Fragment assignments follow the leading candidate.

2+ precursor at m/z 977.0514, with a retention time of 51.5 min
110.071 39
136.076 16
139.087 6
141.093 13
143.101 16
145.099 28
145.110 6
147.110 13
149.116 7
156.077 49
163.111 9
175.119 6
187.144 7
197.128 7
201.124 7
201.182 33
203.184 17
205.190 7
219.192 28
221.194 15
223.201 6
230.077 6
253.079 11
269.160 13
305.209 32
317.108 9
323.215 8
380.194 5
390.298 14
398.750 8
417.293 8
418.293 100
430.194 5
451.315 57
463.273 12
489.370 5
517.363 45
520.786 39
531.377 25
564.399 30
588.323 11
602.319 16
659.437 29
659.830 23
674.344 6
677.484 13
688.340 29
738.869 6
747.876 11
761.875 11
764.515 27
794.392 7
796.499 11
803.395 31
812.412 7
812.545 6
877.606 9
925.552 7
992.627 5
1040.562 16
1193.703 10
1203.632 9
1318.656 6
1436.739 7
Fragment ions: b_1 418.293; y_1 156.077; b_2 517.363; imm. H 110.071; tag ion 305.209; a_1 390.298; y_2 269.160; y_13 1436.739; b_5 812.545; SIND internal 430.194; y_3-NH3 380.194; a_2 489.370
Ranking:
#1 [iTRAQ8plex]-IVPVVSSINDEVQIH (confidence 0.60)
#2 something unlisted (confidence 0.40)
Neutral mass: 1952.088 Da

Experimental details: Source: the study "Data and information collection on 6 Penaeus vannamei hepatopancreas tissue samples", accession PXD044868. Sample species: Penaeus vannamei. Sample details: material: hepatopancreas; treatment: white spot syndrome virus infection; time: 12 h post infection. The digest was prepared with trypsin. The spectra were recorded on Q Exactive HF.